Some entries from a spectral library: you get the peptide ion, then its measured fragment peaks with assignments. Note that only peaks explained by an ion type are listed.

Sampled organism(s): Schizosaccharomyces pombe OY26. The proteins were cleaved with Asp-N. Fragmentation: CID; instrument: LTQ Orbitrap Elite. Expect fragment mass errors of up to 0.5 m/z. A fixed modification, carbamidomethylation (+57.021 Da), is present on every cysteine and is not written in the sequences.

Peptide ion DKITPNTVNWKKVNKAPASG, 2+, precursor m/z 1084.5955
(1839.10 26) "b16 M+1"
(1838.02 28) "b16"
(1820.98 25) "b16-NH3"
(1768.10 22) "b15 M+1"
(1767.09 20) "b15"
(1711.92 47) "y16 M+1"
(1710.95 52) "y16"
(1525.82 21) "b13 M+1"
(1524.89 23) "b13"
(1507.84 15) "b13-NH3"
(1425.83 21) "b12"
(1300.82 30) "y12 M+1"
(1299.73 39) "y12"
(1169.69 19) "b10"
(1027.43 100) "y19 2+"
(1003.67 18) "b18 2+"
(1000.64 14) "y10 M+1"
(999.59 26) "y10"
(963.10 25) "y18 2+"
(906.66 45) "y17 2+"
(871.51 20) "y9"
(869.42 18) "b8"
(856.20 90) "y16 2+"
(851.42 19) "b8-H2O"
(644.58 16) "y7"
(458.25 24) "b4"
(402.18 21) "y5"
(331.13 21) "y4"
Assignment confidence: 0.99

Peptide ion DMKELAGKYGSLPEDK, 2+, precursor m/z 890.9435
(1520.74 9) "b14 M+1"
(1519.76 10) "b14"
(1407.85 9) "y13 M+1"
(1406.68 20) "y13"
(1388.59 9) "y13-H2O"
(1294.61 38) "b12 M+1"
(1293.64 75) "b12"
(1278.66 16) "y12 M+1"
(1277.65 35) "y12"
(1275.62 18) "b12-H2O"
(1260.60 7) "y12-NH3"
(1259.56 6) "y12-H2O"
(1180.54 6) "b11"
(1165.49 24) "y11 M+1"
(1164.54 56) "y11"
(1146.55 6) "y11-H2O"
(1094.68 38) "y10 M+1"
(1093.48 100) "y10"
(1075.57 9) "b10-H2O or y10-H2O"
(1037.45 10) "y9 M+1"
(1036.46 34) "y9"
(1018.47 30) "b9-H2O"
(908.34 33) "y8"
(833.59 75) "y15 2+"
(824.48 13) "y15-H2O 2+"
(818.03 42) "b15 2+"
(767.99 25) "y14 2+"
(760.49 16) "b14 2+"
(745.30 41) "y7 or b7"
(704.13 9) "y13 2+"
(688.25 29) "b6 or y6"
(670.24 17) "b6-H2O"
(617.29 13) "b5"
(601.28 12) "y5"
(599.20 10) "b5-H2O"
(504.17 23) "b4"
(489.15 12) "y4 M+1"
(488.17 78) "y4"
(486.21 14) "b4-H2O"
(470.19 14) "y4-H2O"
(261.98 9) "y2"
Assignment confidence: 0.99